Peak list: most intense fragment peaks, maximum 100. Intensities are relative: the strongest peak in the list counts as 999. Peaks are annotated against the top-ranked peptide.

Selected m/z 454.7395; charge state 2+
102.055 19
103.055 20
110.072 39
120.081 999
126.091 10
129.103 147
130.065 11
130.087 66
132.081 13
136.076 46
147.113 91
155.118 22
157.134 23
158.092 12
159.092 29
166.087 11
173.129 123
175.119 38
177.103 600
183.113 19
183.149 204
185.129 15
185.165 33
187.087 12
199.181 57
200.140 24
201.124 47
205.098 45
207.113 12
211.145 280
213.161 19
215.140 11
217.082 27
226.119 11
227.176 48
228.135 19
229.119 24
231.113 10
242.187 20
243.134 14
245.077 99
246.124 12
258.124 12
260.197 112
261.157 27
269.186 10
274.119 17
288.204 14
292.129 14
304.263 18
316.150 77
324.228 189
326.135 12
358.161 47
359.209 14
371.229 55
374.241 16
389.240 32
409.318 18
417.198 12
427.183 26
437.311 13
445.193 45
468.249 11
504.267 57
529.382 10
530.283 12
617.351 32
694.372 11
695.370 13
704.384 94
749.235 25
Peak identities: y1 at 147.113, y2 at 260.197, y3 at 389.240, y4 at 504.267, y5 at 617.351, y6 at 704.384, b2 at 205.098, b3 at 292.129, y1-H2O at 129.103, y1-NH3 at 130.087, y2-H2O at 242.187, y3-H2O at 371.229, b2-H2O at 187.087, b3-H2O at 274.119, a2 at 177.103, int. SL-CO at 173.129, int. SL-H2O at 183.113, int. SL at 201.124, int. EL-CO at 215.140, int. DE-CO at 217.082, int. LD at 229.119, int. EL at 243.134, int. DE at 245.077, int. SLD at 316.150, int. LDE at 358.161, int. SLDE at 445.193, immonium E at 102.055, immonium F at 120.081
Top hit: GFSLDELK
Conf.: 0.99
Theoretical neutral mass: 907.4651 Da
Intensity explained: 67%
Backbone bonds with an ion: 6 of 7
Measured neutral mass: 907.464 Da
Order taken from the database: G1-F2

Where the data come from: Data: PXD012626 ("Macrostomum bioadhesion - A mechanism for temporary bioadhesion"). Sampled organism(s): Macrostomum lignano. Experimental condition: strain: DV1. Peptides were generated by digestion with trypsin. Acquired on Q Exactive with HCD.